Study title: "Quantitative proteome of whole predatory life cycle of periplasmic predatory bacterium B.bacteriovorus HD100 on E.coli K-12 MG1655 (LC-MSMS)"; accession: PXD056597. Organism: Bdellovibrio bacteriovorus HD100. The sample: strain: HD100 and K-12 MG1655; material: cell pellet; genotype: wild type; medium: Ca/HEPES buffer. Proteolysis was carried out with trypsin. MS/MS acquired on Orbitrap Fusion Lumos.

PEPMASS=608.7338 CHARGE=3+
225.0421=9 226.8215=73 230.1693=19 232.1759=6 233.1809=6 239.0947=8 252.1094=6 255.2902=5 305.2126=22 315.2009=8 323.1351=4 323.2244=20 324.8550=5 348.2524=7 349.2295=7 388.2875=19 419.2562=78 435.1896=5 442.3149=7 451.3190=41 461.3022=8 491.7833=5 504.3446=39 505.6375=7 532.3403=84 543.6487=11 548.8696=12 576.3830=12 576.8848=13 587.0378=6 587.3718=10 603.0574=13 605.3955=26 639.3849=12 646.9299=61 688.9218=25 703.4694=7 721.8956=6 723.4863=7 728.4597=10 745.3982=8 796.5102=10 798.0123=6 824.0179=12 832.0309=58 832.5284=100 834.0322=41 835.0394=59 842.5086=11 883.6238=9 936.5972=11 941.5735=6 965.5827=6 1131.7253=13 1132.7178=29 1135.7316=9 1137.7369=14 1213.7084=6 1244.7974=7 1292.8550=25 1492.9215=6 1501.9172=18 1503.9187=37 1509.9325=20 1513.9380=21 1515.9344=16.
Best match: [TMTpro]-NIPVNVK[TMTpro]K[TMTpro]
Estimated probability: 99%
Calculated monoisotopic mass: 1823.1814 Da; Intensity explained: 33%; Bonds covered: 6 of 7; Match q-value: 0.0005; Order taken from the database: P3-V4
Peak identities: {"305.2126": "whole tag", "419.2562": "b_1", "442.3149": "y_2^2", "451.3190": "y_1", "504.3446": "a_2", "532.3403": "b_2", "548.8696": "y_4^2", "603.0574": "parent-NH3^3", "646.9299": "y_6^2", "703.4694": "y_7^2", "728.4597": "b_4", "842.5086": "b_5", "883.6238": "y_2", "941.5735": "b_6", "1292.8550": "y_6"}